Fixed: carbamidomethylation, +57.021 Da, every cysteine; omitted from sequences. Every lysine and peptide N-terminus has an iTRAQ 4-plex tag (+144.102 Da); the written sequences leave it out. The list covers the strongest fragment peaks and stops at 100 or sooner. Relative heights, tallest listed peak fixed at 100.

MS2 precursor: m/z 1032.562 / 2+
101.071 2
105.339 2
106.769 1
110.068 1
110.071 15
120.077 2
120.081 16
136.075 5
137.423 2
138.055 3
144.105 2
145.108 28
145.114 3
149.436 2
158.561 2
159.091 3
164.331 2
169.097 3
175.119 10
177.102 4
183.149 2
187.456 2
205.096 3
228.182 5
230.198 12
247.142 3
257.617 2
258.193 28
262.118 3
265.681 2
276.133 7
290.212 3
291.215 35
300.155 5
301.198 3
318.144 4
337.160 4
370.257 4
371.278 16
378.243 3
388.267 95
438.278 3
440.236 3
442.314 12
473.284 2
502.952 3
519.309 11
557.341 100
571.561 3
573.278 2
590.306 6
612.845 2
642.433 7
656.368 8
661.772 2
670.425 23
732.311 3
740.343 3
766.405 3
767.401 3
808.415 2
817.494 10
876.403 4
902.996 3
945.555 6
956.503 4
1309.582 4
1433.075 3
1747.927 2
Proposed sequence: IIADIFQYTAQHMPK
ID confidence: confident
Modifications: only the fixed ones
Chemical formula: C90[13C]6H150N22[15N]2O24S
Monoisotopic mass: 2063.1118 Da
Share of listed intensity explained: 78%
Bonds covered: 12 of 14
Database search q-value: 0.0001
Source protein: Methylmalonyl-CoA mutase, mitochondrial (Mmut, P16332)
Species: Mus musculus
Precursor neutral mass: 2063.109 Da
Peak annotations: 101.07 is immonium Q, 110.07 is immonium H, 120.08 is immonium F, 136.08 is immonium Y, 145.11 is tag ion, 230.20 is a1, 258.19 is b1, 276.13 is int. FQ, 291.22 is y1, 300.16 is int. IAD, 337.16 is int. AQH, 370.26 is y2-H2O, 371.28 is b2, 388.27 is y2, 442.31 is b3, 519.31 is y3, 557.34 is b4, 642.43 is a5, 656.37 is y4, 670.43 is b5, 767.40 is y5-NH3, 817.49 is b6, 945.56 is b7, 956.50 is y7

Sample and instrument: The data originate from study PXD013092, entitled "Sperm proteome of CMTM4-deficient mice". Taxon: Mus musculus. Experimental condition: material: sperm; itraq mix: Cmtm4 knockout and wild type. Digestion protease: trypsin. Recorded on Q Exactive.